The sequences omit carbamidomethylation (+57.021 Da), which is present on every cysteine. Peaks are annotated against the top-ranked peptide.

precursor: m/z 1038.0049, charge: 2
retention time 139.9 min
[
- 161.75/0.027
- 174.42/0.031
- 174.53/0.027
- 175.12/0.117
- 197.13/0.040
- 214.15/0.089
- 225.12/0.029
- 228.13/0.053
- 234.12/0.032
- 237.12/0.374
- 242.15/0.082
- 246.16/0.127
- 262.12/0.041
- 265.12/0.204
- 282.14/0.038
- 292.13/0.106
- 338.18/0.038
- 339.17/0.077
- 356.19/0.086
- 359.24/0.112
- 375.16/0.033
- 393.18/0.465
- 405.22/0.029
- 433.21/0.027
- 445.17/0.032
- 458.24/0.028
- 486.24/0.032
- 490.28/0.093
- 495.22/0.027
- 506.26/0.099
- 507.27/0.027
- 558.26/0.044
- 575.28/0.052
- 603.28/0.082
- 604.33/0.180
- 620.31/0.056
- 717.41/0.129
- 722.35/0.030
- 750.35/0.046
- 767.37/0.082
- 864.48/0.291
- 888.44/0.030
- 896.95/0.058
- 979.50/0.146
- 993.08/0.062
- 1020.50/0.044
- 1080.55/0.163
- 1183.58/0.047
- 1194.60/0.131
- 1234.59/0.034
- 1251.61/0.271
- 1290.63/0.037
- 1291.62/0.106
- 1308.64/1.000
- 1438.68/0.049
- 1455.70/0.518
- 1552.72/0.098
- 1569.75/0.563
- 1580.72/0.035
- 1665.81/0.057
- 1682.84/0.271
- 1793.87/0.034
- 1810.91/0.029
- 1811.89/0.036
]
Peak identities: 175.12 y1+; 214.15 QL-CO internal; 228.13 LN internal; 234.12 NF-CO internal; 237.12 a2+; 242.15 QL internal; 246.16 y2+; 262.12 NF internal; 265.12 b2+; 292.13 YQ internal; 356.19 QLN internal; 359.24 y3+; 375.16 b3-H2O+; 393.18 b3+; 405.22 YQL internal; 490.28 y4+; 506.26 b4+; 603.28 b5-NH3+; 604.33 y5+; 620.31 b5+; 717.41 y6+; 750.35 b6-NH3+; 767.37 b6+; 864.48 y7+; 896.95 y16-H2O++; 979.50 y8+; 1080.55 y9+; 1194.60 y10+; 1234.59 y11-NH3+; 1251.61 y11+; 1290.63 y12-H2O+; 1291.62 y12-NH3+; 1308.64 y12+; 1438.68 y13-NH3+; 1455.70 y13+; 1552.72 y14-NH3+; 1569.75 y14+; 1665.81 y15-NH3+; 1682.84 y15+; 1793.87 y16-NH3+; 1810.91 y16+; 1811.89 y16+ iso1
Best candidate: TYQLNFGGNTDFLNMLAR 99%
Modifications: none
Theoretical neutral mass: 2073.9942 Da
Share of listed intensity explained: 89%
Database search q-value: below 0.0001
Source protein: Inositol-3-phosphate synthase (ENJ61_05275, A0A7C5L9K3)
Protein positions: 222-239
Protein's organism: Aquifex aeolicus
Order not shown by the fragments: T1-Y2

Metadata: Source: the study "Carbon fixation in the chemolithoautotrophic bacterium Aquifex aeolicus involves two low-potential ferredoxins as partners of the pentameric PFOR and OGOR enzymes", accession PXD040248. Sample organism: Aquifex aeolicus. Recorded for this sample: strain: VF5; material: cells; medium: SME mineral medium with H2/CO2 and thiosulfate; time: late exponential phase; extract: soluble fraction. Proteins were cut into peptides with trypsin. Precursors were fragmented using HCD; instrument: Q Exactive.